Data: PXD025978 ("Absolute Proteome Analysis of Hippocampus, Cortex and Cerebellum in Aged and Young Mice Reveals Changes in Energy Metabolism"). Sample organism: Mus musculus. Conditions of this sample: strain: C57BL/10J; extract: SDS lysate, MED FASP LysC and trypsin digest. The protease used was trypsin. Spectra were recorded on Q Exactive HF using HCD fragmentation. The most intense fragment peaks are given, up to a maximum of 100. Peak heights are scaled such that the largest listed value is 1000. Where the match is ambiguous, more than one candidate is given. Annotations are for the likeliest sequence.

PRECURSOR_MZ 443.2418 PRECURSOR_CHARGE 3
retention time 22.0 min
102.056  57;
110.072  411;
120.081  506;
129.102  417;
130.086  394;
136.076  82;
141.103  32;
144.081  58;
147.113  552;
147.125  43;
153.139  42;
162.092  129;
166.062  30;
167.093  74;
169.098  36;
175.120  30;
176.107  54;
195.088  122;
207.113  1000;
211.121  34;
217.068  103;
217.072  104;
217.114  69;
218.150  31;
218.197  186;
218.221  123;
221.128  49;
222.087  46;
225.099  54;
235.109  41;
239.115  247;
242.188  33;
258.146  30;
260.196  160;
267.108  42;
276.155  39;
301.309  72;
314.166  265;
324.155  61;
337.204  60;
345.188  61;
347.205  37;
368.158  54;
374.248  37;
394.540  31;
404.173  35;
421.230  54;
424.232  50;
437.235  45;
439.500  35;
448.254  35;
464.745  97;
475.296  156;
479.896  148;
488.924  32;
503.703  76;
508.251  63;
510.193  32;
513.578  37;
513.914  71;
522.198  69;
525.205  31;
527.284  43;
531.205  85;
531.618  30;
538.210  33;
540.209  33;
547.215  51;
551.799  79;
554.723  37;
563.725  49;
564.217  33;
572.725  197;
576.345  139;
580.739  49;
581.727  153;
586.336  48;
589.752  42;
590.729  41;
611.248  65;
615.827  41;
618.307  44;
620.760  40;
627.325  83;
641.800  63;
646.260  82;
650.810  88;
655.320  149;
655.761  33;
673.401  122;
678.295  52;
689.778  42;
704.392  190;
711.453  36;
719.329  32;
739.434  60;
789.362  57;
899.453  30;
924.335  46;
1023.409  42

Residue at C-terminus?
K = lysine.

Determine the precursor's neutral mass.
It comes to 1326.704 Da, via (m/z − 1.00728) × 3.

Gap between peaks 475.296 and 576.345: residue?
Observed 101.049, residue mass 101.048, matched to threonine (T).

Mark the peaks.
- y1+, 147.113
- y3+, 374.248
- y4+, 475.296
- y5+, 576.345
- y6+, 673.401
- y6++, 337.204
- b3+, 345.188
- b4+, 508.251
- b5+, 655.320
- y1-H2O+, 129.102
- y1-NH3+, 130.086
- a5+, 627.325
- parent-H2O+++, 437.235
- imm F, 120.081
- imm Y, 136.076

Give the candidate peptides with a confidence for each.
TSRYFPTTARK (confidence 99%)

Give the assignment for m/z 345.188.
The ion at m/z 345.188 is b3+, corresponding to the first 3 residues (TSR), charge 1+.

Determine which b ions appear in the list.
b3, b4 and b5.